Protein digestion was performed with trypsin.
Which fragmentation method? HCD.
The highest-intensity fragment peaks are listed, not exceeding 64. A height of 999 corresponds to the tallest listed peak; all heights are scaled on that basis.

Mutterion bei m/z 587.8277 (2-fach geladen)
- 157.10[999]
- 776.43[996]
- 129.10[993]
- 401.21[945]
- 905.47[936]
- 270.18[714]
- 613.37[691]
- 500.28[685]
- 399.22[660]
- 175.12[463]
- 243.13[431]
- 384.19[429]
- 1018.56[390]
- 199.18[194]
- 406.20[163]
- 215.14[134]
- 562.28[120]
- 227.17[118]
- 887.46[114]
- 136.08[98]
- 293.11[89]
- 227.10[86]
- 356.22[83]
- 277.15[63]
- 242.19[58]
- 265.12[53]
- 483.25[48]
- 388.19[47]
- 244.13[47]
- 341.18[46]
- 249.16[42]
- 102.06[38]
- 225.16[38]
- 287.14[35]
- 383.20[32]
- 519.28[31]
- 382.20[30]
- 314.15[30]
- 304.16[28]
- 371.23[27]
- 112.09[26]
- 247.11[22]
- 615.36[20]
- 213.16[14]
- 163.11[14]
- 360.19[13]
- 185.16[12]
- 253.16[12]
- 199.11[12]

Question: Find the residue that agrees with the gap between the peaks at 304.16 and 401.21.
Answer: They sit 97.05 apart, and that matches proline (P) (residue mass 97.05).

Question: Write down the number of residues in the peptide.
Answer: 9 residues.

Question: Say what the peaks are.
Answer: 102.06 (imm(E)); 112.09 (imm(R-NH3)); 129.10 (a1); 136.08 (imm(Y)); 157.10 (b1); 175.12 (y1); 185.16 (int LV-CO); 199.11 (int PE-CO); 213.16 (int LV); 215.14 (int IE-CO); 227.10 (int PE); 242.19 (a2); 243.13 (int IE); 249.16 (int YL-CO); 265.12 (int EY-CO); 270.18 (b2); 277.15 (int YL); 287.14 (y2-NH3); 293.11 (int EY); 304.16 (y2); 371.23 (a3); 383.20 (y3-H2O); 384.19 (y3-NH3); 388.19 (int IEY-H2O); 399.22 (b3); 401.21 (y3); 406.20 (int IEY); 483.25 (y4-NH3); 500.28 (y4); 519.28 (int IEYL); 562.28 (b4); 613.37 (y5); 776.43 (y6); 887.46 (y7-H2O); 905.47 (y7); 1018.56 (y8)

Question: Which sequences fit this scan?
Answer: [Carbamyl]-IIEYLVPER (99%)

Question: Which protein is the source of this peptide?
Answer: Formimidoyltransferase-cyclodeaminase (FTCD, O95954), residues 321 to 329.

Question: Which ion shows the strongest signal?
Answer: The peak at m/z 157.10 comes from b1, that is, the first residue (I), charge 1+.